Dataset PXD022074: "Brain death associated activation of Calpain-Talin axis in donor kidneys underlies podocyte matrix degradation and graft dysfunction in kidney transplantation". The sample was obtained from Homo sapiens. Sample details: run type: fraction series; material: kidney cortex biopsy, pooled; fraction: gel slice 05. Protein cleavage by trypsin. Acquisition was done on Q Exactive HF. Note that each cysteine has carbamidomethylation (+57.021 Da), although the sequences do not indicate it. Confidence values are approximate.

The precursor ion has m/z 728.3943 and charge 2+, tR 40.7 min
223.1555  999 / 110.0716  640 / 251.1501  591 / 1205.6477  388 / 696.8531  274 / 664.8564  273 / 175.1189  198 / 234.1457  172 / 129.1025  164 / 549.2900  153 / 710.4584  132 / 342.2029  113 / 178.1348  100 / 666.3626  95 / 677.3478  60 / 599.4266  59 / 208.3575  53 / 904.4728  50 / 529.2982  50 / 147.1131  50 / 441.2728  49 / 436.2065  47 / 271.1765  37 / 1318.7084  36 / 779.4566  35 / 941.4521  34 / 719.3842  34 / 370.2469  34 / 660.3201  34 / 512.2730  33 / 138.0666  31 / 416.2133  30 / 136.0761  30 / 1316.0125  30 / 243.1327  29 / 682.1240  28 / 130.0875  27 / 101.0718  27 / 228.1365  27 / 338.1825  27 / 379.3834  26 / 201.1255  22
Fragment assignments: 101.0718 is Q immonium | 110.0716 is H immonium | 129.1025 is y1-H2O | 130.0875 is y1-NH3 | 147.1131 is y1 | 201.1255 is internal-IS | 223.1555 is a2 | 228.1365 is internal-LN | 234.1457 is y2 | 251.1501 is b2 | 338.1825 is b3 | 416.2133 is internal-STLN | 436.2065 is y4 | 549.2900 is y5 | 660.3201 is y6-NH3 | 666.3626 is b6 | 677.3478 is y6 | 719.3842 is precursor-H2O++ | 904.4728 is y8 | 1205.6477 is y11 | 1318.7084 is y12
Match: HISTLNIQLSDSK (confidence 0.99)
Modifications: none
Elemental formula: C62H106N18O22
Monoisotopic mass: 1454.7729 Da
Precursor mass error: +0.8 ppm
Matched intensity: 69%
Bond coverage: 10 of 12
Organism: Homo sapiens
Residues the ladder does not order: T4-L5, S10-D11